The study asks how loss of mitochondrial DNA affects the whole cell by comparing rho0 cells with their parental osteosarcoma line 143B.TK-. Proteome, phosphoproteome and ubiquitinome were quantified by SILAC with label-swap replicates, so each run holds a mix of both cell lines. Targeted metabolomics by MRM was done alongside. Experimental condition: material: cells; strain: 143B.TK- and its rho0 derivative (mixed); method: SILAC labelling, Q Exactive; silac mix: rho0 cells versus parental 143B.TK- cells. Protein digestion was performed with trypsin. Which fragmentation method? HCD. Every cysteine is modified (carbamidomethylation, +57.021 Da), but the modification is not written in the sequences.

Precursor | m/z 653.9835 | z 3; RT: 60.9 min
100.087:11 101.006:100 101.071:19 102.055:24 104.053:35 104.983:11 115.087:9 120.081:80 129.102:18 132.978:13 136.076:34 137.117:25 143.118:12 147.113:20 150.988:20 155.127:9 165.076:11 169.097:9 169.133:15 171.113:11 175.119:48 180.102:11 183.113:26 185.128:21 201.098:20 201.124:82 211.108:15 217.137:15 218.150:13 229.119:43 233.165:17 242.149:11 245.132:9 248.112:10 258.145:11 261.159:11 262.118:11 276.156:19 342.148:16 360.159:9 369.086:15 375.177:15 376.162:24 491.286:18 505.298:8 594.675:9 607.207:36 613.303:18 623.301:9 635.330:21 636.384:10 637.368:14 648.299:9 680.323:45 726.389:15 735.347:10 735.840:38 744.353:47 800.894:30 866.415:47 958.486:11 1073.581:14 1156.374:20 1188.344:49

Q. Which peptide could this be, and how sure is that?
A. EVMLQNGETPKDLNDEK, near certain

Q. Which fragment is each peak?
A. 147.113 y1+; 276.156 y2+; 958.486 y8+; 623.301 y11++; 680.323 y12++; 744.353 y13++; 800.894 y14++; 866.415 y15++; 229.119 b2+; 360.159 b3+; 129.102 y1-H2O+; 258.145 y2-H2O+; 735.347 y13-H2O++; 735.840 y13-NH3++; 211.108 b2-H2O+; 342.148 b3-H2O+; 102.055 a1+; 201.124 a2+; 101.071 immonium Q; 104.053 immonium M

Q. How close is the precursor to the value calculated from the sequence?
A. The expected m/z is 653.9825, making the error +1.6 ppm.

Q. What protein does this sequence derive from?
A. Chromodomain-helicase-DNA-binding protein 4 (CHD4, Q14839), residues 1671 to 1687.

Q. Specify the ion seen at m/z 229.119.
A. For m/z 229.119, the assignment is b2+: the first 2 residues (EV), charge 1+.